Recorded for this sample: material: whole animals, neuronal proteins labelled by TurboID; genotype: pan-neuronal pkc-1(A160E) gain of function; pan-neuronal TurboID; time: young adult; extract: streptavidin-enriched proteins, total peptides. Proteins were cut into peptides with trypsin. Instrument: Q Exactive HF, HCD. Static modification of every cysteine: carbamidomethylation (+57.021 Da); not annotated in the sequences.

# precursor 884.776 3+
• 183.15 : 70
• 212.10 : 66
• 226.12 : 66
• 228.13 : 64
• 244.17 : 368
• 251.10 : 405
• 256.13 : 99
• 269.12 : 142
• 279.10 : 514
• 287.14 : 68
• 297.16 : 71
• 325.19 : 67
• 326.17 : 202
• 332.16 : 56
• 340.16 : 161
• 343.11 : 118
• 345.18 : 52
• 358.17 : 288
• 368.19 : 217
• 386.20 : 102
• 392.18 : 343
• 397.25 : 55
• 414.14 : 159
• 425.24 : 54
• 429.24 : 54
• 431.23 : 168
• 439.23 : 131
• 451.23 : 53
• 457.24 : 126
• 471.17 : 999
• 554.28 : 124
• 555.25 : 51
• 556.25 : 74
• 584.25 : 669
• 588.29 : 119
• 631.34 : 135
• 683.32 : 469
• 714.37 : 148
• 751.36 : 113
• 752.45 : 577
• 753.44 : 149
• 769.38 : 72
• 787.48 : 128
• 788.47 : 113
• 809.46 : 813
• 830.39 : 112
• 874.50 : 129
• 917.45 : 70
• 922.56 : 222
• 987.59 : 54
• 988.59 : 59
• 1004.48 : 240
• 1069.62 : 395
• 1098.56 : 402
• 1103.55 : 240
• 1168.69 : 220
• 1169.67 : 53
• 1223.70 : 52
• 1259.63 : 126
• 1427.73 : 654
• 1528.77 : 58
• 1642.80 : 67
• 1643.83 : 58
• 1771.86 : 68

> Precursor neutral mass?
Taking the proton mass 1.00728 off the m/z and then multiplying by 3 gives 2651.306 Da.

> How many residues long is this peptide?
Length: 26 residues.

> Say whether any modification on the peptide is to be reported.
No modification to report.

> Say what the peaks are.
y3++ (226.12) | b3 (228.13) | y2-NH3 (287.14) | b4-H2O (297.16) | internal PAGV (325.19) | internal PID (326.17) | b5-H2O (368.19) | b5 (386.20) | internal PIDV (425.24) | a6 (429.24) | b6-H2O (439.23) | y3 (451.23) | b6 (457.24) | b7 (554.28) | y4 (588.29) | y13++ (714.37) | y7 (917.45) | y8 (1004.48) | y20++ (1098.56) | y9 (1103.55) | y11 (1259.63) | y13 (1427.73) | y14 (1528.77) | y15 (1642.80) | y16 (1771.86)

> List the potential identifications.
VGASAAPIDVENTPAGVVSSLEHFER - 0.99

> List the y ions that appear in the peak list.
y3, y4, y7, y8, y9, y11, y13, y14, y15, y16 and y20.

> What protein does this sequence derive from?
Monoglyceride lipase faah-4 (faah-4, Q9U217), residues 617 to 642.

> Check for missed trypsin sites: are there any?
None.

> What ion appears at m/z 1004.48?
m/z 1004.48 is due to y8, that is, the last 8 residues (SSLEHFER), charge 1+.